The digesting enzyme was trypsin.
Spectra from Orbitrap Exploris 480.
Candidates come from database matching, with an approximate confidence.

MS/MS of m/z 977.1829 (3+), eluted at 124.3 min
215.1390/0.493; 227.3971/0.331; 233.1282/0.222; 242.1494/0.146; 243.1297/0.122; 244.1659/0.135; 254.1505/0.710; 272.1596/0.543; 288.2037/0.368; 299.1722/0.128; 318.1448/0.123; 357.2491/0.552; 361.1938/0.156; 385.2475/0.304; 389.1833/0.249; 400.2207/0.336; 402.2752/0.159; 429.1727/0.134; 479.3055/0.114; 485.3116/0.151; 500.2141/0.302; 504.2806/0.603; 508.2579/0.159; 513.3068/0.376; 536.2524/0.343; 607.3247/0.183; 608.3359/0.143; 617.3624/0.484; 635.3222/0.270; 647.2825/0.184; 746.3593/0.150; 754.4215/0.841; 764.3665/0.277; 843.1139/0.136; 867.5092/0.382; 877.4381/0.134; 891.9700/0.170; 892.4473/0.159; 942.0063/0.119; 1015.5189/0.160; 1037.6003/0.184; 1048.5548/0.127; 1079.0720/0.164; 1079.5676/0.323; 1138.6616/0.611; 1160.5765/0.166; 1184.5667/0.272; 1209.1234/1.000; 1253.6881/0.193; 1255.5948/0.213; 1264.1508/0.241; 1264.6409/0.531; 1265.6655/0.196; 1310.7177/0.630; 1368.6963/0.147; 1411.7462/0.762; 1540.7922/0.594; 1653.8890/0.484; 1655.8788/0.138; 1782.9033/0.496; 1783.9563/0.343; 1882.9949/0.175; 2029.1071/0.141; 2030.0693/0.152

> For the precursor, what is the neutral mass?
2928.527 Da, from (m/z − 1.00728) × 3.

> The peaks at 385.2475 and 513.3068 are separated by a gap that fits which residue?
A residue mass of 128.0586, that of glutamine (Q), matches the observed gap of 128.0593.

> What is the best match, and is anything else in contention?
ITGIQPYGAFVELETGDTGLIHISEIR
Conf.: 0.99

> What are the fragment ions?
y22(2+) (1209.1234), y6 (754.4215), y13 (1411.7462), b3-H2O (254.1505), y12 (1310.7177), y10 (1138.6616), y4 (504.2806), y14 (1540.7922), a4 (357.2491), b3 (272.1596), y23-NH3(2+) (1264.6409), y16 (1782.9033), b2 (215.1390), y15 (1653.8890), y5 (617.3624), y7 (867.5092), b5 (513.3068), y2 (288.2037), internal PYGAF (536.2524), y3-NH3 (400.2207), y20(2+)+i (1079.5676), b4 (385.2475), internal PYGAFV (635.3222), internal QPY (389.1833), y23-H2O(2+) (1264.1508), y11 (1253.6881), y9 (1037.6003), y16(2+) (891.9700), y21(2+) (1160.5765), y20(2+) (1079.0720), a5 (485.3116), internal IQ (242.1494), a3 (244.1659), internal GIQ (299.1722), b10 (1048.5548), internal PYG (318.1448)

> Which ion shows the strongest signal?
m/z 1209.1234: y22(2+), the last 22 residues (PYGAFVELETGDTGLIHISEIR), charge 2+.

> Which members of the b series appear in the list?
b2, b3, b4, b5 and b10.

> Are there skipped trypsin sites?
No missed cleavages.

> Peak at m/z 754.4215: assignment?
m/z: 754.4215 | Ion: y6 | Description: the last 6 residues (HISEIR), charge 1+